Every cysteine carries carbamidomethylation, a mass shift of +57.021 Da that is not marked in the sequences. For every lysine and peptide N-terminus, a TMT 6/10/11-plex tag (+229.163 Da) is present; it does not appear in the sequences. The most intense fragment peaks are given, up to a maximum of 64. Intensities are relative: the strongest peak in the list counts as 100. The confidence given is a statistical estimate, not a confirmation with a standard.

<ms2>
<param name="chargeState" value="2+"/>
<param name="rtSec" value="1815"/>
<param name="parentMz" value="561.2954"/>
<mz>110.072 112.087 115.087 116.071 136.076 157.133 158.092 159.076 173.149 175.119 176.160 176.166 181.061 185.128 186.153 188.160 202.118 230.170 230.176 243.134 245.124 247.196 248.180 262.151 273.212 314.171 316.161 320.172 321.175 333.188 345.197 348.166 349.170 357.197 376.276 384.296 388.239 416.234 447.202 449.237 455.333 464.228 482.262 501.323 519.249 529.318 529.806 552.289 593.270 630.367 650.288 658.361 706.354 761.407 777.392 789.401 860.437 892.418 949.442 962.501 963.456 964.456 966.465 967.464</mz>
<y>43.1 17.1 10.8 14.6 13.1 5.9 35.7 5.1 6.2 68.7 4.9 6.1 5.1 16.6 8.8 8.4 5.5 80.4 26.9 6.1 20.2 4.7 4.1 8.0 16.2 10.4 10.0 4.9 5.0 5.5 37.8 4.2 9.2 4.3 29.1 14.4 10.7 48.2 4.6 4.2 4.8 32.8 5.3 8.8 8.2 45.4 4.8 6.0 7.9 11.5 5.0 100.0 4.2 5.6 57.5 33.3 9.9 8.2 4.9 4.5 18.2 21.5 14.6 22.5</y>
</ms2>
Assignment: DAIEMASR (99%)
Modified residues: only the fixed ones; Formula: C43[13C]4H81N12[15N]O16S; Error: +1.2 ppm; Share of listed intensity explained: 65%; Protein: Microtubule-actin cross-linking factor 1, isoforms 1/2/3/4/5 (MACF1, Q9UPN3); Location: 928-935; Protein's organism: Homo sapiens; Precursor neutral mass: 1120.576 Da; Order not fixed by the main ion series: none
Ions assigned:
- y(1), 175.119
- y(2), 262.151
- y(3), 333.188
- y(4), 464.228
- y(5), 593.270
- y(6), 706.354
- y(7), 777.392
- b(1), 345.197
- b(2), 416.234
- b(3), 529.318
- b(4), 658.361
- b(5), 789.401
- b(6), 860.437
- y(1)-NH3, 158.092
- y(2)-NH3, 245.124
- y(3)-NH3, 316.161
- y(4)-NH3, 447.202
- a(2), 388.239
- a(3), 501.323
- a(4), 630.367
- a(5), 761.407
- parent-H2O²⁺, 552.289
- int. AI-CO, 157.133
- int. AS, 159.076
- int. AI, 185.128
- int. IE, 243.134
- int. AIE, 314.171
- Imm-R-NH3, 112.087
- cleaved tag, 230.170

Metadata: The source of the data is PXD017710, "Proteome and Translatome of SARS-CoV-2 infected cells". The sample was sourced from Homo sapiens. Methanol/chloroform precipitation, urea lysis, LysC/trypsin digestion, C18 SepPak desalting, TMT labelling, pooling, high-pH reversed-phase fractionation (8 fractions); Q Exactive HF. Recorded for this sample: run type: fraction series; material: cells; fraction: 2. Proteins were cut into peptides with trypsin. Acquired on Q Exactive HF with HCD.